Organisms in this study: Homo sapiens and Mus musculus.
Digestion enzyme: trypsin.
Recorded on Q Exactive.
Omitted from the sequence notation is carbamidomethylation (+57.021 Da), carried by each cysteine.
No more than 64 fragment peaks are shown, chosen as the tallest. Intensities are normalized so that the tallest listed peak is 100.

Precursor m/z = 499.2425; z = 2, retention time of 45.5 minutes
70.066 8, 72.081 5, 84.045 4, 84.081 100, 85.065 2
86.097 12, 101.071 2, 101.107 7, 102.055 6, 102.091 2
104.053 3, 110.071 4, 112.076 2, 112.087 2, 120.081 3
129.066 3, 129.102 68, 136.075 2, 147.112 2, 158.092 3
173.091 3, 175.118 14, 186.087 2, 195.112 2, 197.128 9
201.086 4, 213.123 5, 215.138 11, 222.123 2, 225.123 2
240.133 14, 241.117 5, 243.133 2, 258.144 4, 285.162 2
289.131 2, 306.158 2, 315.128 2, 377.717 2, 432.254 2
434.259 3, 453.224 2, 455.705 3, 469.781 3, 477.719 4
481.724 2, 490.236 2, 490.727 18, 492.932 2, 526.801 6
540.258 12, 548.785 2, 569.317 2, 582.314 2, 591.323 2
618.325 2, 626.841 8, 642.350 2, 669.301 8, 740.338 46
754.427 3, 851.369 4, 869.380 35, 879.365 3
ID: KEAESFMR
Match confidence: 0.99
Backbone bonds with an ion: 7 of 7
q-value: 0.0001
Taxon: Homo sapiens
Peak assignments:
70.066 8 "?", 72.081 5 "?", 84.045 4 "immonium E-H2O", 84.081 100 "immonium K-NH3", 85.065 2 "?"
86.097 12 "?", 101.071 2 "?", 101.107 7 "a(1)+", 102.055 6 "immonium E", 102.091 2 "?"
104.053 3 "immonium M", 110.071 4 "?", 112.076 2 "?", 112.087 2 "immonium R-NH3", 120.081 3 "immonium F"
129.066 3 "?", 129.102 68 "?", 136.075 2 "?", 147.112 2 "?", 158.092 3 "y(1)-NH3+"
173.091 3 "?", 175.118 14 "y(1)+", 186.087 2 "?", 195.112 2 "?", 197.128 9 "?"
201.086 4 "?", 213.123 5 "?", 215.138 11 "?", 222.123 2 "?", 225.123 2 "?"
240.133 14 "b(2)-H2O+", 241.117 5 "b(2)-NH3+", 243.133 2 "?", 258.144 4 "b(2)+", 285.162 2 "?"
289.131 2 "y(2)-NH3+", 306.158 2 "y(2)+", 315.128 2 "?", 377.717 2 "?", 432.254 2 "?"
434.259 3 "?", 453.224 2 "y(3)+", 455.705 3 "?", 469.781 3 "?", 477.719 4 "?"
481.724 2 "?", 490.236 2 "p-H2O++", 490.727 18 "p-NH3++", 492.932 2 "?", 526.801 6 "?"
540.258 12 "y(4)+", 548.785 2 "?", 569.317 2 "?", 582.314 2 "?", 591.323 2 "?"
618.325 2 "?", 626.841 8 "?", 642.350 2 "?", 669.301 8 "y(5)+", 740.338 46 "y(6)+"
754.427 3 "?", 851.369 4 "y(7)-H2O+", 869.380 35 "y(7)+", 879.365 3 "?"